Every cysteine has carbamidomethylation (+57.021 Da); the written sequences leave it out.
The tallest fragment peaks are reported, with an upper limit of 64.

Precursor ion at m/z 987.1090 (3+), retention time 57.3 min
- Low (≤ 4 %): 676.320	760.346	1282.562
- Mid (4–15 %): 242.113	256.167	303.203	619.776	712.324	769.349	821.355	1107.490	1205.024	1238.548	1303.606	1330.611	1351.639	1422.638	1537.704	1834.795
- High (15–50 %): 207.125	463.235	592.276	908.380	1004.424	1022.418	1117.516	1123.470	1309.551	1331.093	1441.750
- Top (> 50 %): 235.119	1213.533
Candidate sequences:
  EAVPHPDDRVEYELWTNSNDECGVK	secure, 99%
Precursor mass error: -1.3 ppm | Bonds covered: 11 of 24 | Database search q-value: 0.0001 | Observed mass: 2958.305 Da | Order not shown by the fragments: E1-H5, P6-D7, D8-E13, N19-D20, G23-K25
Peak annotations:
- internal PH-CO, 207.125
- internal PH, 235.119
- y_3, 303.203
- y_4, 463.235
- y_5, 592.276
- internal PDDRVE, 712.324
- b_13-H2O(2+), 760.346
- b_13(2+), 769.349
- y_7, 821.355
- y_8, 908.380
- y_9-H2O, 1004.424
- y_9, 1022.418
- y_18(2+), 1107.490
- y_10, 1123.470
- y_20-NH3(2+), 1205.024
- y_20(2+), 1213.533
- y_11, 1309.551
- y_12, 1422.638
- b_13, 1537.704

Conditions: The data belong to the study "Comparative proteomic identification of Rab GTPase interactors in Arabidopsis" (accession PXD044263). The analysed material came from Arabidopsis thaliana. The peptides result from digestion with trypsin. Data acquired on Q Exactive.